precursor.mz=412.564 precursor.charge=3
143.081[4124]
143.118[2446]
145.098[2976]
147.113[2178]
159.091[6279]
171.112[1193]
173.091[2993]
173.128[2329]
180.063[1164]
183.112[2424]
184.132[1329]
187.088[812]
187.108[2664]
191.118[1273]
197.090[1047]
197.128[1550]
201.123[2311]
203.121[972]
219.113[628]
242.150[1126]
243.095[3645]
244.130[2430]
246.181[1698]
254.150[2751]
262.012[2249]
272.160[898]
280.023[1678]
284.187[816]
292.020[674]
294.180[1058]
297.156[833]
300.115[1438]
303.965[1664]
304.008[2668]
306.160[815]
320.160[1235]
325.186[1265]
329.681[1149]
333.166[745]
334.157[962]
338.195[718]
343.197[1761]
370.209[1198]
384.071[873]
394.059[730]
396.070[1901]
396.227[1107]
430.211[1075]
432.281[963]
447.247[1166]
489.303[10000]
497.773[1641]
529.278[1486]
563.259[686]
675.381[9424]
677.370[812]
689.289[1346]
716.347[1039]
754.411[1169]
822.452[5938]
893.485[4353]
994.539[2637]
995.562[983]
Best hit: AAVTAFWGK[Carboxymethyl]VK
Confidence in the match: 75%
Observed mass: 1234.670 Da
What each peak is:
489.30	y4
675.38	y5
159.09	immonium W
822.45	y6
893.49	y7
143.08	b2
173.09	int. TA
145.10	int. TA-CO
254.15	int. AVT-H2O
994.54	y8
143.12	int. AV-CO
244.13	int. GK[Carboxymethyl]
183.11	int. VT-H2O
173.13	int. VT-CO
201.12	int. VT
147.11	y1
343.20	b4
246.18	y2
497.77	y8 2+
529.28	int. WGK[Carboxymethyl]V
191.12	int. AF-CO
325.19	b4-H2O
320.16	int. TAF
171.11	int. AV
447.25	y7 2+
329.68	y5-NH3 2+
242.15	b3
396.23	b5-H2O
430.21	int. WGK[Carboxymethyl]
432.28	y3
334.16	int. FW
272.16	int. AVT
306.16	int. FW-CO
338.20	y5 2+
219.11	int. AF

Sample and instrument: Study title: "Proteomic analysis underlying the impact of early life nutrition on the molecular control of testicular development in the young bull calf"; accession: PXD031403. The material is from Bos taurus. The digestion used trypsin. The peptide ions were fragmented by HCD; the mass spectrometer was Q Exactive.